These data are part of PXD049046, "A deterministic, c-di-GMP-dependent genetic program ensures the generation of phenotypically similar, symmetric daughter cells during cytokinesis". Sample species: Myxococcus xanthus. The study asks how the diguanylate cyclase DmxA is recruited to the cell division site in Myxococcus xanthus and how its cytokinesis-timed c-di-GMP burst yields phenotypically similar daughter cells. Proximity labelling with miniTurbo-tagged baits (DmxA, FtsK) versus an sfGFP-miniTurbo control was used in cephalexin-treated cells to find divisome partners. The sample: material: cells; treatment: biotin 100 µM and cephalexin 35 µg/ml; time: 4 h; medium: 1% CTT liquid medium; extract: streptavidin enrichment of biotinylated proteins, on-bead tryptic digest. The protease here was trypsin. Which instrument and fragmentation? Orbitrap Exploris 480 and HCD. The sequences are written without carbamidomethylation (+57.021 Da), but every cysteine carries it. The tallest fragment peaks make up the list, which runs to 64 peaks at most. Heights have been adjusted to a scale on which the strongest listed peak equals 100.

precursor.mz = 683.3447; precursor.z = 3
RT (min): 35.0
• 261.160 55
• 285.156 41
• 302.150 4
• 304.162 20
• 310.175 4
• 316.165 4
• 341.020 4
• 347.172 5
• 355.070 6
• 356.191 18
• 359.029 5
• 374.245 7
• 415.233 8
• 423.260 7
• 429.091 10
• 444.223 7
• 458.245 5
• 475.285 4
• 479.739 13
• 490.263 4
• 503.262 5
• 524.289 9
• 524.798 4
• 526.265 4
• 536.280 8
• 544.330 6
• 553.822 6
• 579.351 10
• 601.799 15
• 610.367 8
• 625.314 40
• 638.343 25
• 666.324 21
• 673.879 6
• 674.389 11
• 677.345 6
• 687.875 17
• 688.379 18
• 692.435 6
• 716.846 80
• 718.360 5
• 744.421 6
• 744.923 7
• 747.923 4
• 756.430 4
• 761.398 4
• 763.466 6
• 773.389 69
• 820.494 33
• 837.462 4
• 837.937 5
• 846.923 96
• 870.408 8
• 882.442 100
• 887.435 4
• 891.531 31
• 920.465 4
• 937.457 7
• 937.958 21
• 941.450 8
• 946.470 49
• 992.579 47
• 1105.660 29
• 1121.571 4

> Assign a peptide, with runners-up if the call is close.
GVQAFITEMLAPNRSEER, probability 99%

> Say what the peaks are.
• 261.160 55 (?)
• 285.156 41 (b3)
• 302.150 4 (?)
• 304.162 20 (y2)
• 310.175 4 (?)
• 316.165 4 (?)
• 341.020 4 (?)
• 347.172 5 (int QAF)
• 355.070 6 (?)
• 356.191 18 (b4)
• 359.029 5 (?)
• 374.245 7 (?)
• 415.233 8 (?)
• 423.260 7 (?)
• 429.091 10 (?)
• 444.223 7 (y7^2)
• 458.245 5 (?)
• 475.285 4 (?)
• 479.739 13 (y8^2)
• 490.263 4 (?)
• 503.262 5 (b5)
• 524.289 9 (?)
• 524.798 4 (?)
• 526.265 4 (?)
• 536.280 8 (y9^2)
• 544.330 6 (?)
• 553.822 6 (?)
• 579.351 10 (?)
• 601.799 15 (y10^2)
• 610.367 8 (?)
• 625.314 40 (?)
• 638.343 25 (?)
• 666.324 21 (y11^2)
• 673.879 6 (?)
• 674.389 11 (?)
• 677.345 6 (parent-H2O^3)
• 687.875 17 (?)
• 688.379 18 (?)
• 692.435 6 (?)
• 716.846 80 (y12^2)
• 718.360 5 (?)
• 744.421 6 (?)
• 744.923 7 (?)
• 747.923 4 (?)
• 756.430 4 (?)
• 761.398 4 (?)
• 763.466 6 (?)
• 773.389 69 (y13^2)
• 820.494 33 (?)
• 837.462 4 (?)
• 837.937 5 (?)
• 846.923 96 (y14^2)
• 870.408 8 (y7-NH3)
• 882.442 100 (y15^2)
• 887.435 4 (y7)
• 891.531 31 (?)
• 920.465 4 (?)
• 937.457 7 (b17^2)
• 937.958 21 (y16-NH3^2)
• 941.450 8 (y8-NH3)
• 946.470 49 (y16^2)
• 992.579 47 (?)
• 1105.660 29 (?)
• 1121.571 4 (?)
Likely also present: FLLTAGAIGVLYK (2+, m/z 683.41): b2 261.16, y2 310.18, b3 374.25, y3 423.26, y5 579.35, b7 674.39, y6 692.44, y7 763.47, y8 820.49, y9 891.53, y10 992.58, y11 1105.66